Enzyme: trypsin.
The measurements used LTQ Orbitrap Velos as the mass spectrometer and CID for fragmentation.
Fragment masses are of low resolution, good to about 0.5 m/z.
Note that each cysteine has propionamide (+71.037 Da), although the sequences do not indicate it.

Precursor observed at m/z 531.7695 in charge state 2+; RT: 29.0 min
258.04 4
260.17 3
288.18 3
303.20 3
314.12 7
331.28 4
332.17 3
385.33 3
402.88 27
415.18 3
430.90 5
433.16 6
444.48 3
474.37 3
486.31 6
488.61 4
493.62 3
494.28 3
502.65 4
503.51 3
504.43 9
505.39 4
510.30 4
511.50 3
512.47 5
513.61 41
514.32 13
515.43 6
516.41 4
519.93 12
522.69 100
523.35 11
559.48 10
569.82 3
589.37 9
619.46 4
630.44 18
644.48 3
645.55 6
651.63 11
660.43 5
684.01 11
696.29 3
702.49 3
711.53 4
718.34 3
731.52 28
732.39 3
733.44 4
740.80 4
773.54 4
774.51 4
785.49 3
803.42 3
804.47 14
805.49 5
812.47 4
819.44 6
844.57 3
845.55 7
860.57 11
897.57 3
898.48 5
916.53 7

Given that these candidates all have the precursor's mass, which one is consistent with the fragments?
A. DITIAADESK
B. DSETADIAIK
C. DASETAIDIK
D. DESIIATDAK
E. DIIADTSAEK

B - DSETADIAIK. Per candidate, the matched b and y ions number 4 for A, 15 for B, 9 for C, 6 for D and 2 for E.

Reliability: high, 99%
Annotation: y3 = 331.28; y4 = 444.48; y5 = 559.48; y6 = 630.44; y7 = 731.52; y8 = 860.57; b4 = 433.16; b5 = 504.43; b6 = 619.46; b8 = 803.42; b9 = 916.53; b3-H2O = 314.12; b4-H2O = 415.18; b5-H2O = 486.31; b8-H2O = 785.49; b9-H2O = 898.48; parent-H2O 2+ = 522.69